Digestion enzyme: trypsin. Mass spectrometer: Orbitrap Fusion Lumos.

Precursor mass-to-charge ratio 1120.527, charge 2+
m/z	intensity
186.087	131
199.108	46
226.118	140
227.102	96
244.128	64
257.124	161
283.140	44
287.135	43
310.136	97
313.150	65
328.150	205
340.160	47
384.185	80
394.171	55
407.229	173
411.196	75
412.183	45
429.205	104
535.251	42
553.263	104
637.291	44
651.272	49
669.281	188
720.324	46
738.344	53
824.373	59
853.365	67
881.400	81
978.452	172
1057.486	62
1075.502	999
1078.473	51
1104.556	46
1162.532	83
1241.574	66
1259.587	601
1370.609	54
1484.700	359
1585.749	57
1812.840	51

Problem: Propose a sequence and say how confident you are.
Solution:
- GQAATPETPQPSPPGGSGSEPYK (almost certain, 99%)

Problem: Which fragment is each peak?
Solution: 186.087 = b2+ | 199.108 = internal-TP | 226.118 = internal-PQ | 227.102 = internal-PE | 244.128 = internal-AAT | 257.124 = b3+ | 313.150 = internal-QPS | 328.150 = internal-TPE | 407.229 = y3+ | 411.196 = b5-H2O+ | 412.183 = b5-NH3+ | 429.205 = b5+ | 553.263 = internal-PETPQ | 637.291 = b7-H2O+ | 738.344 = b8-H2O+ | 824.373 = y8+ | 881.400 = y9+ | 978.452 = y10+ | 1057.486 = y11-H2O+ | 1075.502 = y11+ | 1162.532 = y12+ | 1241.574 = y13-H2O+ | 1259.587 = y13+ | 1370.609 = y14-NH3+ | 1484.700 = y15+ | 1585.749 = y16+

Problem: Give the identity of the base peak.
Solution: The signal at m/z 1075.502 corresponds to y11+, namely the last 11 residues (PPGGSGSEPYK), charge 1+.